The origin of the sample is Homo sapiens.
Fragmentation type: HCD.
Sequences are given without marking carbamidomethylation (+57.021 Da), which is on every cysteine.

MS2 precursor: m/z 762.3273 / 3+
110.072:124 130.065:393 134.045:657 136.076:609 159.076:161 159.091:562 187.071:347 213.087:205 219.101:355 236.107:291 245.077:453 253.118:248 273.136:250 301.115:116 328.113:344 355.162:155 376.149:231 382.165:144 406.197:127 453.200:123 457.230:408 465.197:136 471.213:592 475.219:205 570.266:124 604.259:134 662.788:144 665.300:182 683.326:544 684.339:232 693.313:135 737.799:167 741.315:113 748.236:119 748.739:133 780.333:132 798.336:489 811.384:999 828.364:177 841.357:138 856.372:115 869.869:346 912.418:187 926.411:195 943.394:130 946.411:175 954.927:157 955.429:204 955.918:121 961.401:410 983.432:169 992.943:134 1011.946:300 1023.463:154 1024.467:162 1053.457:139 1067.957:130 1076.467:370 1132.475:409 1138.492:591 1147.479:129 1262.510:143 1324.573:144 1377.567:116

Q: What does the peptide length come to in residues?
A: The peptide has 20 residues.

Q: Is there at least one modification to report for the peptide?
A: No modification to report.

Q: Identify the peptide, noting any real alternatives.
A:
1. NWRPEQPDDWYGHGLGGGED (confidence 0.99)

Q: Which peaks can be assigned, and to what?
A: y1 at 134.045, y7 at 604.259, y8 at 741.315, y9 at 798.336, y10 at 961.401, y11 at 1147.479, y12 at 1262.510, y14 2+ at 737.799, b3 at 457.230, b5 at 683.326, b6 at 811.384, b6 2+ at 406.197, b8 at 1023.463, b9 at 1138.492, b10 at 1324.573, b10 2+ at 662.788, b13 2+ at 841.357, b14 2+ at 869.869, b15 2+ at 926.411, b16 2+ at 954.927, b17 2+ at 983.432, b18 2+ at 1011.946, b19 2+ at 1076.467, y2-H2O at 245.077, y9-H2O at 780.333, y10-H2O at 943.394, b16-NH3 2+ at 946.411, b19-NH3 2+ at 1067.957, a2 at 273.136, internal GE-CO at 159.076, internal GE at 187.071, internal PD at 213.087, internal GGGE at 301.115, internal PDD at 328.113, internal PEQ at 355.162, immonium H at 110.072, immonium Y at 136.076, immonium W at 159.091, b16 2+ M+1 at 955.429, b8 M+1 at 1024.467

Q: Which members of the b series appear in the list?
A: b3, b5, b6, b8, b9, b10, b13, b14, b15, b16, b17, b18 and b19.

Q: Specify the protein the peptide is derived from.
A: Asialoglycoprotein receptor 1 (ASGR1, P07306), residues 235 to 254.

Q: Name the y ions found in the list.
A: y1, y7, y8, y9, y10, y11, y12 and y14.